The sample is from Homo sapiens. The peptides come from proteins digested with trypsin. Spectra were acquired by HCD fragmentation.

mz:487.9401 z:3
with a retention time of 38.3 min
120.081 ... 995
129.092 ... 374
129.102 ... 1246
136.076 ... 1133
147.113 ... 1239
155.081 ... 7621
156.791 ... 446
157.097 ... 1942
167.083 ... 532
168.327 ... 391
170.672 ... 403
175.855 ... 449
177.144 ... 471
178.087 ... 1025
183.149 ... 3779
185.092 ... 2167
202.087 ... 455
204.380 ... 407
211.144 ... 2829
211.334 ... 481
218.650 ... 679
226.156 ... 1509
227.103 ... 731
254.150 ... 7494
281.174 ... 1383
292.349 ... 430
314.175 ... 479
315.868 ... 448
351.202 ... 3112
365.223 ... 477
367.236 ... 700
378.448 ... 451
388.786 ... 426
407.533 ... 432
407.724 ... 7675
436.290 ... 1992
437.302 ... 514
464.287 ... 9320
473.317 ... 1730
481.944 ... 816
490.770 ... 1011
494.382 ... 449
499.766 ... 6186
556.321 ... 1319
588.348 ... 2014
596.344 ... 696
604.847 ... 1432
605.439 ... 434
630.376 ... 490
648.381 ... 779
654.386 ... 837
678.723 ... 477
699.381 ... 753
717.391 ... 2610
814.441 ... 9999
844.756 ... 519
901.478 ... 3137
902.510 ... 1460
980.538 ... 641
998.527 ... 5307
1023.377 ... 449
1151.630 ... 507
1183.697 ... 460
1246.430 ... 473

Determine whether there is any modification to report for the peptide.
Nope.

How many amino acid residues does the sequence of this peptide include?
14 residues.

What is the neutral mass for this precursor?
The value is 1460.798 Da, the product of (m/z − 1.00728) and 3.

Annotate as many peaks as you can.
129.10 is y1-H2O+, 147.11 is y1+, 155.08 is b2+, 157.10 is int GV, 167.08 is int PS-H2O, 183.15 is int PL-CO, 185.09 is int PS, 211.14 is int PL, 226.16 is a3+, 227.10 is int PE, 254.15 is b3+, 351.20 is b4+, 367.24 is int GVPL, 407.72 is y7++, 436.29 is a5+, 464.29 is b5+, 473.32 is y4+, 481.94 is prec-H2O+++, 490.77 is y9-H2O++, 499.77 is y9++, 588.35 is y5+, 648.38 is b7+, 699.38 is y6-H2O+, 717.39 is y6+, 814.44 is y7+, 901.48 is y8+, 998.53 is y9+

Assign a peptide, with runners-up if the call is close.
* PGVPLPSPEDLRGK | 0.99

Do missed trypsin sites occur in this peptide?
The chain stayed uncut after R12, which makes 1.

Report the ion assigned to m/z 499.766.
The ion at m/z 499.766 is y9++, corresponding to the last 9 residues (PSPEDLRGK), charge 2+.

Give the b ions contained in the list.
b2, b3, b4, b5 and b7.

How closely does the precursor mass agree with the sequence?
We calculate m/z 487.9402, so the error is -0.2 ppm.